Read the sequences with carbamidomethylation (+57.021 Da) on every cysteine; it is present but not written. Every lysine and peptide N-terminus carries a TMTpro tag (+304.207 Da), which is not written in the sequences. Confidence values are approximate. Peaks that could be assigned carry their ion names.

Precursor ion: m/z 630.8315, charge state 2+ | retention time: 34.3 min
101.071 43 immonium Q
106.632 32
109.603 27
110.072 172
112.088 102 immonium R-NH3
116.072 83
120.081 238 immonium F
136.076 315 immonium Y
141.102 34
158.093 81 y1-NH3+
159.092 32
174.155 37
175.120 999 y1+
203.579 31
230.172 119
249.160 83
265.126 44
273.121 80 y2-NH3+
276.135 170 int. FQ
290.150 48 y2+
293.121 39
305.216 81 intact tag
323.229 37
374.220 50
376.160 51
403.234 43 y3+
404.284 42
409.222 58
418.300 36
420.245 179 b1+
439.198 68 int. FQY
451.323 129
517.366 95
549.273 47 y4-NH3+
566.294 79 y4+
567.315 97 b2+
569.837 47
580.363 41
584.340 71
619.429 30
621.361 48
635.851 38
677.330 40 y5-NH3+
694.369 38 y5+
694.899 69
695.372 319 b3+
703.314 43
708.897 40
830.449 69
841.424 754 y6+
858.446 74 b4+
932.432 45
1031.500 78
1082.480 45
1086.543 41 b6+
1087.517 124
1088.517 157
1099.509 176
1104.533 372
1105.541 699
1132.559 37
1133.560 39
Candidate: DFQYIDR (very high, 99%)
Calculated monoisotopic mass: 1259.6471 Da
Error: +1.1 ppm
Intensity explained: 53%
Bonds covered: 6 of 6
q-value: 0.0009
Residues whose order the peaks leave open: none

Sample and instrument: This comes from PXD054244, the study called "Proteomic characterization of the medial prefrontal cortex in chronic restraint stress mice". Organism: Mus musculus. Conditions of this sample: material: medial prefrontal cortex. Digested with trypsin. The peptides were measured on Orbitrap Fusion Lumos.